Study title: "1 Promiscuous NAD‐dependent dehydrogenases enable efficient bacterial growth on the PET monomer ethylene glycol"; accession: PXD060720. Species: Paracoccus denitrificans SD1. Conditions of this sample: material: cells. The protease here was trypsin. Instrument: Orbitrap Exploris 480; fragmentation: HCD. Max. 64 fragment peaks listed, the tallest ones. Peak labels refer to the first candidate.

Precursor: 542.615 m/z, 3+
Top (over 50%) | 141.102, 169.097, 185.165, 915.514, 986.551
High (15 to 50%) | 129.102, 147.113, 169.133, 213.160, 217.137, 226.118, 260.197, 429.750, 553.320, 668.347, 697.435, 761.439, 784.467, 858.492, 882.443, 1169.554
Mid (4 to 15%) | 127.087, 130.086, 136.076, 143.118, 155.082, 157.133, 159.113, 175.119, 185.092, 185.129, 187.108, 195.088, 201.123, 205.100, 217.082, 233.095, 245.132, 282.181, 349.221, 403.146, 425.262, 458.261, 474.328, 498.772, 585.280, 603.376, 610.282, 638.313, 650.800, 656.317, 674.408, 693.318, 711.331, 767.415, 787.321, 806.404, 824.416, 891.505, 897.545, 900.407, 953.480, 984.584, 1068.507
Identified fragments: 175.119 y(1) | 425.262 y(3) | 553.320 y(5) | 668.347 y(6) | 767.415 y(7) | 882.443 y(8) | 953.480 y(9) | 1068.507 y(10) | 1169.554 y(11) | 585.280 y(11)^2+ | 650.800 y(12)^2+ | 213.160 b(2) | 185.165 a(2) | 403.146 TDAD internal
Best match: IVIMTDADVDGAHIR, 0.99
Molecular formula: C69H116N20O23S | Bond coverage: 11 of 14 | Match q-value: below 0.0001